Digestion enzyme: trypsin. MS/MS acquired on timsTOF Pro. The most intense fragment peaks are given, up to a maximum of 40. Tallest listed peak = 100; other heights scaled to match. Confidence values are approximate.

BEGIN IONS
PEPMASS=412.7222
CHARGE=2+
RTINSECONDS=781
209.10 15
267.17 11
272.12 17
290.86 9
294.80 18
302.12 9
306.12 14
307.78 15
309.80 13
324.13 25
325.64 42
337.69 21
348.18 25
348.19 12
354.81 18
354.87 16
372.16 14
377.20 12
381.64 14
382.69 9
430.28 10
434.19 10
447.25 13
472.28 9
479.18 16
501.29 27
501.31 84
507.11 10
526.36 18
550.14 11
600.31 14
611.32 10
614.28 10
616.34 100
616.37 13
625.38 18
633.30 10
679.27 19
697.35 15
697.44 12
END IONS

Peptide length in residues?
8 residues.

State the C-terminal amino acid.
Arginine (R)

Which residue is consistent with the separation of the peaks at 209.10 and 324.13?
Observed 115.03, residue mass 115.03, matched to aspartate (D).

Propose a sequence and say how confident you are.
AHDAALAR [probable, 95%]

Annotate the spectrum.
209.10 → b2
306.12 → b3-H2O
324.13 → b3
377.20 → y7²⁺
430.28 → y4
501.31 → y5
616.34 → y6

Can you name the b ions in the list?
b2 and b3.